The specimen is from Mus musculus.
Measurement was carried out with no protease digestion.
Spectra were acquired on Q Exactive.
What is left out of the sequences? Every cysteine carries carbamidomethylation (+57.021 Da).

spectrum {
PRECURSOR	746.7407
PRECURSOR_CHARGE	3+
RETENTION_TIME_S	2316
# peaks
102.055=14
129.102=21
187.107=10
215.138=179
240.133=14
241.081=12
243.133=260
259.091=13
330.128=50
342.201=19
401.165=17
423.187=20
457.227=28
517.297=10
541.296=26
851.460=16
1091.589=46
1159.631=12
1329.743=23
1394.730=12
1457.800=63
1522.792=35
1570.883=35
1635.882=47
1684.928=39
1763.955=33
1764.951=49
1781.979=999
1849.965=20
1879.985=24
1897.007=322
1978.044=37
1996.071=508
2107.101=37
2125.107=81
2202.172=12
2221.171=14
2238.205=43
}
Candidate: LEVDPNIQAVRTQEKEQIK
Chance of being right: 99%
Close rivals: none in contention
Mods: none | Calculated mass: 2237.2016 Da | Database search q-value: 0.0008 | Protein match: Keratin, type II cytoskeletal 8 (Krt8, P11679) | Position in protein: 84-102 | Residues the ladder does not order: A9-V10, R11-K15, E16-K19
Labelled peaks: 517.297 = y4; 1159.631 = y9; 1329.743 = y11; 1457.800 = y12; 1570.883 = y13; 1684.928 = y14; 1781.979 = y15; 1897.007 = y16; 1996.071 = y17; 2125.107 = y18; 243.133 = b2; 342.201 = b3; 457.227 = b4; 129.102 = y1-H2O; 1763.955 = y15-H2O; 1764.951 = y15-NH3; 1879.985 = y16-NH3; 2107.101 = y18-H2O; 215.138 = a2; 2238.205 = p; 102.055 = imm. E